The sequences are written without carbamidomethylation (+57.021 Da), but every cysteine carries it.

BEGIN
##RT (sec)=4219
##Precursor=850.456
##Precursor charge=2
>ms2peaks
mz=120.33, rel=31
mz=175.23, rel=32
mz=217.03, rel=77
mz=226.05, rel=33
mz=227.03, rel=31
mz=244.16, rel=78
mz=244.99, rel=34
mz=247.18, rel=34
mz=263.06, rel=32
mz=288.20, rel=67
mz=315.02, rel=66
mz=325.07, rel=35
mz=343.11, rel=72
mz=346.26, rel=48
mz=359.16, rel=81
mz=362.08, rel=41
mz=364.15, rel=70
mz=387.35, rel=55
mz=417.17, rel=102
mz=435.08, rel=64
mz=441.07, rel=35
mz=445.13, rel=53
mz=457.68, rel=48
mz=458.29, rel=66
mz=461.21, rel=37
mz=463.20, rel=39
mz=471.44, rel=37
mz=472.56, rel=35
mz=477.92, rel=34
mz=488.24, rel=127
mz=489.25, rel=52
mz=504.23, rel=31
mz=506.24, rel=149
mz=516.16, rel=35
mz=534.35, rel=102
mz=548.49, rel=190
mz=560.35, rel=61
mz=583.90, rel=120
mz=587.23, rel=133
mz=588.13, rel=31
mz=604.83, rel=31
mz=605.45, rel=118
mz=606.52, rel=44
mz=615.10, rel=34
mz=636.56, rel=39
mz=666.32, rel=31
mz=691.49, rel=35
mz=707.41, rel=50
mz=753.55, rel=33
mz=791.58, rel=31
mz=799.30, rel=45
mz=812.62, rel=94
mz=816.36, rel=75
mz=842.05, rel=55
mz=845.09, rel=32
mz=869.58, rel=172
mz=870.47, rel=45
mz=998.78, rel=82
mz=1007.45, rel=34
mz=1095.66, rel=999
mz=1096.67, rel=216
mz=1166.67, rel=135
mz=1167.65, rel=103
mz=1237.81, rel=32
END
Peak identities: y1 175.23; y2 288.20; y3 387.35; y8 812.62; y9 869.58; y10 998.78; y11 1095.66; y11^2+ 548.49; y12 1166.67; y12^2+ 583.90; y13 1237.81; b2 247.18; b3 362.08; b4 463.20; b5 534.35; b6 605.45; b4-H2O 445.13; b5-H2O 516.16; b6-H2O 587.23; a5 506.24; immonium F 120.33; b6-H2O iso1 588.13; b6 iso1 606.52; y11 iso1 1096.67; y12 iso1 1167.65
Interpretation: VFDTAAPEGPASGLVLR
P(correct): 99%
Intensity explained: 61%
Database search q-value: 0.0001

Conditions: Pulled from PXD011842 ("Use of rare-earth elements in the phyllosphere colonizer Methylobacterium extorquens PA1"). The sample derives from Methylorubrum extorquens PA1. The sample: strain: PA1; material: bacterial cells; setting: in planta (Arabidopsis thaliana phyllosphere). The digestion used trypsin. Peptides were fragmented with HCD and the spectra were recorded on Orbitrap Fusion. Low-resolution MS/MS; allow 0.5 m/z on fragment masses.